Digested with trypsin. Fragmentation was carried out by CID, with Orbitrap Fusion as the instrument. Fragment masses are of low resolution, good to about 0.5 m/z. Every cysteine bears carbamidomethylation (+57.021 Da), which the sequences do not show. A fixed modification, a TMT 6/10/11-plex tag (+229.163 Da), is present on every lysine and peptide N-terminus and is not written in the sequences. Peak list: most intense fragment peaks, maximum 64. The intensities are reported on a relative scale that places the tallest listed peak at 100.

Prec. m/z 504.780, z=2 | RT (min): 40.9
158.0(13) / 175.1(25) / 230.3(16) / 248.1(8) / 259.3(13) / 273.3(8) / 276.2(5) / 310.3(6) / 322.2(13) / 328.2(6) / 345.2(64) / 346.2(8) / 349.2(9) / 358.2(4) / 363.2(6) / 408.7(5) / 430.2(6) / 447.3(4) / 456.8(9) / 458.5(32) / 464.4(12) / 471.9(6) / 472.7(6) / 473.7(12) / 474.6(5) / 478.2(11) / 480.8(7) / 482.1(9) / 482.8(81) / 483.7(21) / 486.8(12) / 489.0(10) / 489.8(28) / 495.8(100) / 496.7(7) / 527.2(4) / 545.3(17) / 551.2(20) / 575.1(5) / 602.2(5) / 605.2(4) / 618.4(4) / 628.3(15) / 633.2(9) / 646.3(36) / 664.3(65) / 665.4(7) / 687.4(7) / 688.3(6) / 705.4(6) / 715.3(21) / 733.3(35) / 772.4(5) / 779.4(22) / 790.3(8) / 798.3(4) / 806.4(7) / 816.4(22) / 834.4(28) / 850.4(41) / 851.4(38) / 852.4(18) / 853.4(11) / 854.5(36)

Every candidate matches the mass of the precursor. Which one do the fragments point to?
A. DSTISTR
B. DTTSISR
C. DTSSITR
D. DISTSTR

The answer is D, DISTSTR.

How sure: near certain, 99%
Peak identities: 158.0 [y(1)-NH3] | 175.1 [y(1)] | 345.2 [b(1)] | 363.2 [y(3)] | 430.2 [a(2)] | 447.3 [y(4)-NH3] | 495.8 [p-H2O++] | 527.2 [b(3)-H2O] | 545.3 [b(3)] | 551.2 [y(5)] | 618.4 [a(4)] | 628.3 [b(4)-H2O] | 646.3 [b(4)] | 664.3 [y(6)] | 665.4 [y(6) isotope] | 705.4 [a(5)] | 715.3 [b(5)-H2O] | 733.3 [b(5)] | 806.4 [a(6)] | 816.4 [b(6)-H2O] | 834.4 [b(6)]